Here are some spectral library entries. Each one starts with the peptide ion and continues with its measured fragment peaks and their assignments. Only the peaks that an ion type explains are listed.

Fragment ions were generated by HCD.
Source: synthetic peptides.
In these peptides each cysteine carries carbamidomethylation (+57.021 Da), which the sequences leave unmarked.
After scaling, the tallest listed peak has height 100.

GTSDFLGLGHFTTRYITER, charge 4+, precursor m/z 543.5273
110.071   5 Imm-H
120.081   41 Imm-F
131.081   21 a2
136.076   5 Imm-Y
141.066   6 b2-H2O
159.076   14 b2
175.070   3 internal SD-CO
175.119   9 y1
195.086   2 internal GH
203.066   7 internal SD
228.097   4 b3-H2O
233.166   10 internal FL-CO
235.108   9 internal DF-CO
261.159   3 internal FL
263.102   6 internal DF
318.180   3 internal FLG
332.122   4 internal SDF-H2O
350.134   15 internal SDF
405.207   3 y3
441.898   9 y10+++
460.906   9 y11+++
498.602   4 y12+++
498.935   5 y12+++ iso1
517.607   34 y13+++
520.274   16 y8++
539.027   5 p-H2O++++
539.277   9 p-H2O++++ iso1
539.522   4 p-H2O++++ iso2
555.301   24 y14+++
593.814   22 y9++
604.327   5 y15+++
604.658   11 y15+++ iso1
642.668   4 y16+++
643.000   6 y16+++ iso1
662.342   13 y10++
671.674   7 y17+++
690.854   51 y11++
747.396   15 y12++
766.901   2 y13-H2O++
767.398   6 y13-NH3++
775.906   100 y13++
823.941   2 y14-NH3++
832.450   28 y14++
905.975   6 y15++
ID confidence: very high, 99%